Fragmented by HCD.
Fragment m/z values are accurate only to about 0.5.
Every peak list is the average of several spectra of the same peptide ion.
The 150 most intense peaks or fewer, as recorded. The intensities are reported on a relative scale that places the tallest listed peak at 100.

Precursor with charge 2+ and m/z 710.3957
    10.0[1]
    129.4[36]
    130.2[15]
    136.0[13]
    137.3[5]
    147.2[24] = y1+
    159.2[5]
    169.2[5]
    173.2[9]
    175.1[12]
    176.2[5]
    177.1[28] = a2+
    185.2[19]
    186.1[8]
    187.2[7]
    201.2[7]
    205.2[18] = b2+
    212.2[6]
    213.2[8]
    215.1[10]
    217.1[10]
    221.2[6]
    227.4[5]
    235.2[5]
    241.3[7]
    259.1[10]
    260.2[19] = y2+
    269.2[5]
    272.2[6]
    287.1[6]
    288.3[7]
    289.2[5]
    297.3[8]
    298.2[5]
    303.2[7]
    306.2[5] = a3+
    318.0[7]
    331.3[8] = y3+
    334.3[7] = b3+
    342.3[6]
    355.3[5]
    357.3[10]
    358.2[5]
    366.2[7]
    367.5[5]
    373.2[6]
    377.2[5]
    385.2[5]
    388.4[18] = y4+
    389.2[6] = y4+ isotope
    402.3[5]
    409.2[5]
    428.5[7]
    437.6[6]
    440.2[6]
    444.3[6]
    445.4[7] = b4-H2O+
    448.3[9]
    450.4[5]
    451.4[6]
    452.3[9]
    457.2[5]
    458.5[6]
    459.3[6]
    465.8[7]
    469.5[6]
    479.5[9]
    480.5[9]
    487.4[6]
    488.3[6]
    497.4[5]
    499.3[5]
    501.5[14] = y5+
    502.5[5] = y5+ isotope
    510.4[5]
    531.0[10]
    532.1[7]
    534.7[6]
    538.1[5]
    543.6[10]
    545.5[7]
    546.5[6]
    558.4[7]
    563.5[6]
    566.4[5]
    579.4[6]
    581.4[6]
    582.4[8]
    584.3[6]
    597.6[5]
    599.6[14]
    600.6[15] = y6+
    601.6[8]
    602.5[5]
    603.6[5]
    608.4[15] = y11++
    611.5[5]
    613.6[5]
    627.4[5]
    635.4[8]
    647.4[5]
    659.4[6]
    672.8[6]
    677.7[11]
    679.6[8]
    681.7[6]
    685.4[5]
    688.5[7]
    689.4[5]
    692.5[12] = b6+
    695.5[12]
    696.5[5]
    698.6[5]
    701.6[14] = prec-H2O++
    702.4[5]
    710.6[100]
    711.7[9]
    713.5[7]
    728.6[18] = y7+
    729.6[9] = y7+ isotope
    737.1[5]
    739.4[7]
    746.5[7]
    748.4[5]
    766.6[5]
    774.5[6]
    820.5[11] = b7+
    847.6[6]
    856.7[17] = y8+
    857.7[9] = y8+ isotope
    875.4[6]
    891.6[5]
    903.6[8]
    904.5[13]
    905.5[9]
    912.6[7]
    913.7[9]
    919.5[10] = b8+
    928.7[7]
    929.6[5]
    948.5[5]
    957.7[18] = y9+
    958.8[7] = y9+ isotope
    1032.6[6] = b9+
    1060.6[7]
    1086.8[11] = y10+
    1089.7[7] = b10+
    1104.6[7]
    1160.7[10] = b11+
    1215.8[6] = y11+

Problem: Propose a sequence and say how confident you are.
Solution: GFEETKQVIGALK, probability 99%

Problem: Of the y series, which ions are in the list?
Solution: y1, y2, y3, y4, y5, y6, y7, y8, y9, y10 and y11.